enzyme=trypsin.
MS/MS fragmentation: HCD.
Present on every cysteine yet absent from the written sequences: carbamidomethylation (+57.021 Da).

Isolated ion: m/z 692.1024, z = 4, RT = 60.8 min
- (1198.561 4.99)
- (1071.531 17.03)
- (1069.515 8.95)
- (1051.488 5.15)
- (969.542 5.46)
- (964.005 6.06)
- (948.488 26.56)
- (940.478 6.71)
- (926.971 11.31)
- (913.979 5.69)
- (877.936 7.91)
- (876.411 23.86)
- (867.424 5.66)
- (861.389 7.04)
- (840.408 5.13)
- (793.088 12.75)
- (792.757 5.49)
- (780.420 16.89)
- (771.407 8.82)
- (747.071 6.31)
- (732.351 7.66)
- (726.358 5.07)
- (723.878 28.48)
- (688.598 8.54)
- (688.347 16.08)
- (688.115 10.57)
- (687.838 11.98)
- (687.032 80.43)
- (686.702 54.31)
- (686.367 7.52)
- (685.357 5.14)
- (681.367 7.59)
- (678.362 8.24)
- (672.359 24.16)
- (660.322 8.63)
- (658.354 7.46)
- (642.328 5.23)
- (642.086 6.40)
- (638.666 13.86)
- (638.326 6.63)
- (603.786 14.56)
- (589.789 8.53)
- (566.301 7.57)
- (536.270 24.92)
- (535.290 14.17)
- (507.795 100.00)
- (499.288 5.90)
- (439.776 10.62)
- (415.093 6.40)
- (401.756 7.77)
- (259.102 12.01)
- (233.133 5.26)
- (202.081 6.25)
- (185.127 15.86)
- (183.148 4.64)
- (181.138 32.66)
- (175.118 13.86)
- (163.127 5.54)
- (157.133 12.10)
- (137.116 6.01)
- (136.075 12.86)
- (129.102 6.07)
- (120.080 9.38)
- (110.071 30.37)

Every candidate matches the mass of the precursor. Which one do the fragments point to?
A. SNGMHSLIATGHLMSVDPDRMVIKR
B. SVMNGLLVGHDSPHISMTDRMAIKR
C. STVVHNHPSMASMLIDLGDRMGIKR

Answer: A

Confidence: 99%
What each peak is:
175.118 y1
401.756 y6^2
507.795 y8^2
658.354 y11^2
723.878 y12^2
780.420 y13^2
566.301 y14^3
747.071 y20^3
792.757 y21^3
202.081 b2
259.102 b3
840.408 b8
1069.515 b11
603.786 b12^2
660.322 b13^2
876.411 b17^2
771.407 y13-H2O^2
1051.488 b11-H2O
687.838 precursor-NH3^4
110.071 imm. H
793.088 y21^3 isotope